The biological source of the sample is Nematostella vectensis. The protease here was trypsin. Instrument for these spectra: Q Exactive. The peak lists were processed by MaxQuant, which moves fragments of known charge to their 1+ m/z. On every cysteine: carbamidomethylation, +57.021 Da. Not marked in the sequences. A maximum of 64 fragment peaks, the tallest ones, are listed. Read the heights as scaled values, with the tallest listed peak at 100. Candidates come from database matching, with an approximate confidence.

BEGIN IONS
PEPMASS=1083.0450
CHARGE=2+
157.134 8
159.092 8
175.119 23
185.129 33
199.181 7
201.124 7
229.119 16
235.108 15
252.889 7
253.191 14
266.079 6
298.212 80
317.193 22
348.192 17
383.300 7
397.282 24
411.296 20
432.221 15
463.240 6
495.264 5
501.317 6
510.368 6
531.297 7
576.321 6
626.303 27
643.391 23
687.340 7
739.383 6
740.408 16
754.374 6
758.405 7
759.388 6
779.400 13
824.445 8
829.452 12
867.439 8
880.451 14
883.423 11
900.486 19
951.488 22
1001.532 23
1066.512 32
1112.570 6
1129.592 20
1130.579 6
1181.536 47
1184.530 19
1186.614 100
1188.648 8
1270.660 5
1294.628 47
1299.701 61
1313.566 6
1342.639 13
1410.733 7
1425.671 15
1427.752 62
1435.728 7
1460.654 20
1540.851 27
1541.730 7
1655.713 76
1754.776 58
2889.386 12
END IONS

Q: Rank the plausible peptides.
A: IAIIVDDMIDDATTFVDAAR (prob. 0.99)

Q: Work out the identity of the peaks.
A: 175.119 = y_1, 317.193 = y_3, 432.221 = y_4, 531.297 = y_5, 779.400 = y_7, 880.451 = y_8, 951.488 = y_9, 1066.512 = y_10, 1181.536 = y_11, 1294.628 = y_12, 1425.671 = y_13, 1655.713 = y_15, 1754.776 = y_16, 185.129 = b_2, 298.212 = b_3, 411.296 = b_4, 510.368 = b_5, 740.408 = b_7, 157.134 = a_2, 383.300 = a_4, 201.124 = int ID-CO, 229.119 = int ID, 348.192 = int TFV, 397.282 = int AIIV

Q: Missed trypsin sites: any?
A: No.

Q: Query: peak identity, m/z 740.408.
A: m/z 740.408 = b_7; the first 7 residues (IAIIVDD), charge 1+.

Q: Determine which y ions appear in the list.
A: y1, y3, y4, y5, y7, y8, y9, y10, y11, y12, y13, y15 and y16.